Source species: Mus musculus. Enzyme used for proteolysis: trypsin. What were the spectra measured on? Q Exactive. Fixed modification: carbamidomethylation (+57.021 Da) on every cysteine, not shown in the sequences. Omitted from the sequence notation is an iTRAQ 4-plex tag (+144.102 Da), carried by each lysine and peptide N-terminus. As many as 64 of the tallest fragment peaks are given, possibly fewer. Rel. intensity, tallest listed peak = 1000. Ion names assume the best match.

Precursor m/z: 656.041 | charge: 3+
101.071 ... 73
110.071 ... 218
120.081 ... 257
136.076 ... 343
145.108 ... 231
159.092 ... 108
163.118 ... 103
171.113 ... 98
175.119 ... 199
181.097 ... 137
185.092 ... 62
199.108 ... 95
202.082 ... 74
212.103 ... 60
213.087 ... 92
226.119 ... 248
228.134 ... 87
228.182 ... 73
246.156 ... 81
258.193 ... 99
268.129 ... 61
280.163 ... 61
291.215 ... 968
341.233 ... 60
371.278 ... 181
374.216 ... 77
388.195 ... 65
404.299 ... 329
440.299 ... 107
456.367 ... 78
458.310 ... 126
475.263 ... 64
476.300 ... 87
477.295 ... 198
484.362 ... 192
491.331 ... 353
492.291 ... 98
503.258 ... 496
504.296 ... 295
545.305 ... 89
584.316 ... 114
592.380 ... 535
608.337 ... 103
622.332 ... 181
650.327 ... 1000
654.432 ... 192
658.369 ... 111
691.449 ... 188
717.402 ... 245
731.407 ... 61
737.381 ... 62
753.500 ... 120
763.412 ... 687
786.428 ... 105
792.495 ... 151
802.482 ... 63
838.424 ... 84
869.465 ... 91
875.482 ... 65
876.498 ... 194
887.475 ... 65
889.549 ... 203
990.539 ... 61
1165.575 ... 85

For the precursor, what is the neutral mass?
That works out to 1965.101 Da: (m/z − 1.00728) × 3.

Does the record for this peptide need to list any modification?
No, there is none to report.

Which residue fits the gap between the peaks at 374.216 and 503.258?
Observed 129.042, residue mass 129.043, matched to glutamate (E).

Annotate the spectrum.
101.071 (imm(Q)) | 120.081 (imm(F)) | 145.108 (whole tag) | 171.113 (int PT-CO) | 181.097 (int PT-H2O) | 185.092 (int SP) | 199.108 (int PT) | 202.082 (int NS) | 228.134 (int LN) | 246.156 (b_1) | 291.215 (y_1) | 374.216 (b_2) | 404.299 (y_2) | 475.263 (a_3) | 491.331 (y_3) | 503.258 (b_3) | 592.380 (y_4) | 622.332 (a_4) | 650.327 (b_4) | 691.449 (y_5) | 763.412 (b_5) | 792.495 (y_6) | 876.498 (b_6) | 889.549 (y_7) | 990.539 (b_7)

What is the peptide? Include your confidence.
1. TQEFILNSPTVTSIK, probability 0.99

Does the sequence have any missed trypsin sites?
It has none.